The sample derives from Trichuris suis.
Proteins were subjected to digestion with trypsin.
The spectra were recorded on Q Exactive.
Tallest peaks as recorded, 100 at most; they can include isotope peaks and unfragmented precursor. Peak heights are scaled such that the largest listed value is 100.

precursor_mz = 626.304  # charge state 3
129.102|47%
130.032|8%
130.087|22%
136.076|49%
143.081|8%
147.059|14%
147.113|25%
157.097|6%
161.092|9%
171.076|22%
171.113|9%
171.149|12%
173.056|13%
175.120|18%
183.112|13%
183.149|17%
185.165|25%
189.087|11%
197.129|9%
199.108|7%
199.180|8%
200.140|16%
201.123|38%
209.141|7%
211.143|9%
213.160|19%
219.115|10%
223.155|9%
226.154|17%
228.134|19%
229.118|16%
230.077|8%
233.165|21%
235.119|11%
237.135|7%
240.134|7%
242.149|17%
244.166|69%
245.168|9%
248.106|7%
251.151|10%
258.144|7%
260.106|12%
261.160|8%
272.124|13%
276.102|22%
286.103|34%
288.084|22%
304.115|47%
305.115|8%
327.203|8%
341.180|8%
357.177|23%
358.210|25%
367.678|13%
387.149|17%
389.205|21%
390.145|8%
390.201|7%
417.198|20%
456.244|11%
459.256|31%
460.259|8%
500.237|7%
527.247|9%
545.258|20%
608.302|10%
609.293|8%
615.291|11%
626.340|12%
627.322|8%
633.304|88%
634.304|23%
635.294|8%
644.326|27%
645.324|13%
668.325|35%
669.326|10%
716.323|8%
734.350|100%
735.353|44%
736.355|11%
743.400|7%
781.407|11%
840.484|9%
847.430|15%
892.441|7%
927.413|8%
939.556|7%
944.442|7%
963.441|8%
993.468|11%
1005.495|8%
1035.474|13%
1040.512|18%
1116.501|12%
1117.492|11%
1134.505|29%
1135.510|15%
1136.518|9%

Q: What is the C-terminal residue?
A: K (lysine).

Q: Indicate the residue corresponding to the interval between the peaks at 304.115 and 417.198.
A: The residue mass of leucine or isoleucine (L/I) is 113.084, which matches the gap of 113.083.

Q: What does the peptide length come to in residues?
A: It has 17 residues.

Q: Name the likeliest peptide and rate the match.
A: STDIQVVGDDLTC[Propionamide]TNPK
Assignment confidence: 90%
Other contenders: none found

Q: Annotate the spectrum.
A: 147.113 y1, 244.166 y2, 358.210 y3, 459.256 y4, 633.304 y5, 734.350 y6, 367.678 y6^2, 847.430 y7, 1134.505 y10, 189.087 b2, 304.115 b3, 417.198 b4, 545.258 b5, 644.326 b6, 743.400 b7, 129.102 y1-H2O, 130.087 y1-NH3, 226.154 y2-H2O, 341.180 y3-NH3, 615.291 y5-H2O, 944.442 y8-H2O, 1116.501 y10-H2O, 171.076 b2-H2O, 286.103 b3-H2O, 527.247 b5-H2O, 161.092 a2, 389.205 a4, 157.097 int. VG, 173.056 int. GD, 200.140 int. QV-CO, 201.123 int. DI-CO, 228.134 int. QV, 229.118 int. DI, 242.149 int. IQ, 248.106 int. TC[Propionamide]-CO, 272.124 int. VGD, 276.102 int. TC[Propionamide], 288.084 int. GDD, 327.203 int. QVV, 357.177 int. DIQ, 387.149 int. VGDD, 390.145 int. C[Propionamide]TN, 456.244 int. DIQV, 245.168 y2 isotope, 305.115 b3 isotope, 460.259 y4 isotope, 634.304 y5 isotope, 645.324 b6 isotope, 735.353 y6 isotope, 736.355 y6 2nd isotope, 1135.510 y10 isotope, 1136.518 y10 2nd isotope

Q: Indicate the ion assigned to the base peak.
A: The ion y6 gives the peak at m/z 734.350; it corresponds to the last 6 residues (TCTNPK), charge 1+.

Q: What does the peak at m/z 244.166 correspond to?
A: The peak at m/z 244.166 is y2: the last 2 residues (PK), charge 1+.

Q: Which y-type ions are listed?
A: y1, y2, y3, y4, y5, y6, y7 and y10.